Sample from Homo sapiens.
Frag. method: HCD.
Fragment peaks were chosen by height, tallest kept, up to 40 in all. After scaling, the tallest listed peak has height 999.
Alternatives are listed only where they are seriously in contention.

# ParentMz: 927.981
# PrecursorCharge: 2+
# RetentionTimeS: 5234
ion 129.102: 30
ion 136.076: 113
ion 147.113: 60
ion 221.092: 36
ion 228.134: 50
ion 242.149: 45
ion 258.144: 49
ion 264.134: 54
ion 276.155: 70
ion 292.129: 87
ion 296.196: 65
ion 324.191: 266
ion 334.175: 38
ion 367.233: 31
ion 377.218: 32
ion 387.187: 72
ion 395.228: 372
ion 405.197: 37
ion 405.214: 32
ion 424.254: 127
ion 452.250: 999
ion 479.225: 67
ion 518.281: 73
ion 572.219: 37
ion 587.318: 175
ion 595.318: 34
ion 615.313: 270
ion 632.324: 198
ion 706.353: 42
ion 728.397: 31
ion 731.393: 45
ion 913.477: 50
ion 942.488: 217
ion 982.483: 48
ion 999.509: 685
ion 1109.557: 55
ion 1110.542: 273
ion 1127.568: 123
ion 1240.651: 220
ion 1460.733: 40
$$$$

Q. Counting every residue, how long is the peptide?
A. Its length is 17 residues.

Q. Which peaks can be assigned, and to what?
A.
147.113  y1 +K
276.155  y2 +E
405.197  y3 +E
518.281  y4 +L
632.324  y5 +N
731.393  y6 +V
942.488  y8 +PN
999.509  y9 +G
1127.568  y10 +Q
1240.651  y11 +L
1460.733  y13 +GY
324.191  b3 +(pyro)-QLV
395.228  b4 +A
452.250  b5 +G
615.313  b6 +Y
728.397  b7 +L
913.477  b9 +QG
129.102  y1-H2O
258.144  y2-H2O
387.187  y3-H2O
982.483  y9-NH3
1109.557  y10-H2O
1110.542  y10-NH3
377.218  b4-H2O
296.196  a3
367.233  a4
424.254  a5
587.318  a6
221.092  int(GY)
228.134  int(NL)
242.149  int(LQ)
292.129  int(AGY)
334.175  int(GYL)
405.214  int(YLQ)
136.076  imm. Y

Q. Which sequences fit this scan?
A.
1. (pyro)-QLVAGYLQGPNVNLEEK, confident, 99%